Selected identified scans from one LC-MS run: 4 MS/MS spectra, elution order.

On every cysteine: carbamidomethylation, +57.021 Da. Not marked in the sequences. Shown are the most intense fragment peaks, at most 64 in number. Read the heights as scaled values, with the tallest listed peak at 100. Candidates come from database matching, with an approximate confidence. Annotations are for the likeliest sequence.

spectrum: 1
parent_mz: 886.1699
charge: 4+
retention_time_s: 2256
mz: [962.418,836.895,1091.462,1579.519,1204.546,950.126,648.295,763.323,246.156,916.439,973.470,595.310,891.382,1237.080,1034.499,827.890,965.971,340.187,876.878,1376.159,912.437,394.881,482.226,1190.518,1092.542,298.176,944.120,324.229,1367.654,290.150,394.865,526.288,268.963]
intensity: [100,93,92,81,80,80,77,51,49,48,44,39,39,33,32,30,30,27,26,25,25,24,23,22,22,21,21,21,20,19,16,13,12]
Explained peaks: y2 at 246.16, internal PIS at 298.18, b3 at 324.23, b5 at 526.29, b6-H3PO4 at 595.31, y6 at 648.30, y7 at 763.32, y8 at 891.38, y16++ at 916.44, y25+++ at 950.13, y9 at 962.42, y17++ at 965.97, y18++ at 1034.50, y10 at 1091.46, y11 at 1204.55, y24-NH3++ at 1367.65, y24++ at 1376.16
Possible identities:
* LPISDS(ph)PPDTQEIHVIEQEKLEAQDSGEEAR at M+1 85%
Modifications: phosphorylation on S6
Source protein: Protein ELYS (AHCTF1, Q8WYP5)
Stretches of unproven order: L1-I3, S4-D5, P8-I13, I16-K20, S26-E29, A30-R31

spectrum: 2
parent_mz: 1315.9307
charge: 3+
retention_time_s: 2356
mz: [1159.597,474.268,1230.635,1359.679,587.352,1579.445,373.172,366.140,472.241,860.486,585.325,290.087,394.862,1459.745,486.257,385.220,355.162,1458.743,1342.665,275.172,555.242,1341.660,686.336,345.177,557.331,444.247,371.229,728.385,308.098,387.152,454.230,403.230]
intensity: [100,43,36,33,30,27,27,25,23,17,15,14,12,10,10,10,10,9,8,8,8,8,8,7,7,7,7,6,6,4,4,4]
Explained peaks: y2 at 275.17, a4 at 345.18, b4-H2O at 355.16, internal ELK at 371.23, b4 at 373.17, y3-H2O at 385.22, internal PSDS at 387.15, y3 at 403.23, a5 at 444.25, b5-H2O at 454.23, b5 at 472.24, y4 at 474.27, internal ELKD at 486.26, a6 at 557.33, b6 at 585.33, y5 at 587.35, y8 at 860.49, y11 at 1159.60, y12 at 1230.64, y13-H2O at 1341.66, y13-H2O isotope at 1342.67, y13 at 1359.68, y14 at 1458.74, y14 isotope at 1459.75
Possible identities:
* VDTGVILEEGELKDDGEDS(ph)EM(ox)QVEAPSDSSVIAQQK at M+2 90%
Modifications: phosphorylation on S19 and oxidation on M21
Source protein: Cleavage and polyadenylation specificity factor subunit 2 (CPSF2, Q9P2I0)
Stretches of unproven order: V1-G4, L7-Q22, P26-D28, S29-V31, Q35-K36

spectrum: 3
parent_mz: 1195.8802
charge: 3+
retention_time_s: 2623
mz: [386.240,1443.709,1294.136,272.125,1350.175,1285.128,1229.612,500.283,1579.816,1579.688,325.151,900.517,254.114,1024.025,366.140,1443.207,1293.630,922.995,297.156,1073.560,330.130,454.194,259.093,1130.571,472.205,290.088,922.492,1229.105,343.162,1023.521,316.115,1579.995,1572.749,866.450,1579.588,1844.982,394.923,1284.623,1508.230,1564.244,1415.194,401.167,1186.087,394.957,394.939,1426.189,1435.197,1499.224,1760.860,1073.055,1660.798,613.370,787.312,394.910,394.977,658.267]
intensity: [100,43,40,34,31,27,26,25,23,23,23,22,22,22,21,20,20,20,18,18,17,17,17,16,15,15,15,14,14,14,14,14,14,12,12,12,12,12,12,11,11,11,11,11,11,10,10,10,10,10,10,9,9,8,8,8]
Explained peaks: b3-H2O at 254.11, internal EE at 259.09, b3 at 272.13, internal EEG at 316.12, b4-H2O at 325.15, internal AEE at 330.13, b4 at 343.16, y4 at 386.24, internal AAEE at 401.17, b5-H2O at 454.19, b5 at 472.21, y5 at 500.28, y6 at 613.37, b7 at 658.27, b8 at 787.31, y9 at 900.52, y17++ at 922.49, y17++ isotope at 923.00, y19++ at 1023.52, y19++ isotope at 1024.03, y20++ at 1073.06, y20++ isotope at 1073.56, y21++ at 1130.57, y22-NH3++ at 1186.09, y23-H3PO4++ at 1229.11, y23-H3PO4++ isotope at 1229.61, y24-H3PO4++ at 1293.63, y24-H3PO4++ isotope at 1294.14, y25-H3PO4++ at 1350.18, y27-H3PO4++ at 1443.21, y27-H3PO4++ isotope at 1443.71
Possible identities:
* EAAAEEGELES(ph)QDVSDLTTVEREDSSLLNPAAK at M+2 90%
* EAAAEEGELES(ph)Q(deam)DVSDLTTVEREDSSLLNPAAK at M+1 10%
Modifications: phosphorylation on S11
Source protein: Transcription initiation factor TFIID subunit 11 (TAF11, Q15544)
Stretches of unproven order: E1-A3, E6-G7, L9-Q12, S15-D16, L17-D24, S25-L27, P30-K33

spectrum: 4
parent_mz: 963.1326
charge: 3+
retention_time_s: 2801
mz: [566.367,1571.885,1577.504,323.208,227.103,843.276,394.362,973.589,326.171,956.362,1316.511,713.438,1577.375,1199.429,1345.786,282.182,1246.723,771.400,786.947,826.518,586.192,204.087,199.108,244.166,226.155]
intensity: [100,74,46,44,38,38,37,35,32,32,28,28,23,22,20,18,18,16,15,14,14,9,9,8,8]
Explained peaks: internal PE-CO at 199.11, y2-H2O at 226.16, internal PE at 227.10, y2 at 244.17, internal PPK at 323.21, internal VPE at 326.17, y5 at 566.37, y6 at 713.44, y7 at 826.52, y8 at 973.59, y11 at 1246.72, y12 at 1345.79, y14 at 1571.89
Possible identities:
* CGCKPCICT(ph)VPEVSSVFIFPPKPK 90%
Modifications: phosphorylation on T9
Stretches of unproven order: C1-V10, P11-E12, S14-V16, P20-K22, P23-K24

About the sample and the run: Sample origin: Homo sapiens. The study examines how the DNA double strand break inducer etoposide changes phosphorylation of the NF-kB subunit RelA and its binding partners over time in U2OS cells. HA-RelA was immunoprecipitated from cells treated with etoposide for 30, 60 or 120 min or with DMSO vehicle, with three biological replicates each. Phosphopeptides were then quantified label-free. HA-RelA U2OS lysates; anti-HA magnetic bead IP, RapiGest elution, trypsin digestion, TiO2 phosphopeptide enrichment; nanoLC C18 80 min gradient on Q Exactive HF, DDA top 10. Recorded for this sample: strain: U2OS; material: cells; genotype: stable HA-RelA expression; treatment: etoposide; dose: 50 µM; time: 120 min; medium: DMEM with 10% FBS; extract: anti-HA RelA immunoprecipitation, TiO2 phosphopeptide enrichment. The digest was prepared with trypsin. Mass spectrometer Q Exactive HF, fragmentation HCD.